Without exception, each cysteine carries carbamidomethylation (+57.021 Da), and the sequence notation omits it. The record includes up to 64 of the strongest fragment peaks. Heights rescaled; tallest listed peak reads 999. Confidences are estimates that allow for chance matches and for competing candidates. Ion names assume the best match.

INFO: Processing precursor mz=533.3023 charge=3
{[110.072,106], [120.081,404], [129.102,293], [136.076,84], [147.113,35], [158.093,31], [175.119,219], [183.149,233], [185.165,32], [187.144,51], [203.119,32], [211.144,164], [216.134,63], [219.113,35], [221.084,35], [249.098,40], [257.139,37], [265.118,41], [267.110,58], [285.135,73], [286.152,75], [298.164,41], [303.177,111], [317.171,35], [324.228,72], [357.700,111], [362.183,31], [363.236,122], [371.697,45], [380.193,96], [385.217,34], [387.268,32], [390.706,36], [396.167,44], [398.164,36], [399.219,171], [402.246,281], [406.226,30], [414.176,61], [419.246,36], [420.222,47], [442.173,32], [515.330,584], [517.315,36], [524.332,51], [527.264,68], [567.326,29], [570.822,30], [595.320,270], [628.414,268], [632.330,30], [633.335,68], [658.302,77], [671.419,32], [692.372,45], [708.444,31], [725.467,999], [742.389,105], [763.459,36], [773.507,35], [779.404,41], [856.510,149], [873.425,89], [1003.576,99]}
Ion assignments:
110.072	Imm-H
120.081	Imm-F
158.093	y1-NH3
175.119	y1
183.149	int(PL-CO)
211.144	int(PL)
216.134	b2
249.098	int(EH-H2O)
257.139	int(HF-CO)
267.110	int(EH)
285.135	int(HF)
286.152	y2-NH3
298.164	b5++
303.177	y2
324.228	int(PLL)
362.183	int(IEH-H2O)
363.236	y6++
371.697	b6++
380.193	int(IEH)
385.217	y3-NH3
396.167	int(EHF-H2O)
402.246	y3
414.176	int(EHF)
515.330	y4
527.264	int(IEHF)
567.326	a5
570.822	y9++
595.320	b5
628.414	y5
708.444	y6-NH3
725.467	y6
742.389	b6
856.510	y7
873.425	b7
1003.576	y8
Best match: SKIEHFMPLLVQR [almost certain]
Mods: none | Formula: C73H120N20O18S | Matched intensity: 76% | Bond coverage: 10 of 12 | Protein match: AP-1 complex subunit mu-2 (AP1M2, Q9Y6Q5) | Protein positions: 28-40 | Taxon: Homo sapiens | Order not fixed by the main ion series: S1-K2, I3-E4

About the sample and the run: The sample material stems from Homo sapiens. Precursor fragmentation: HCD.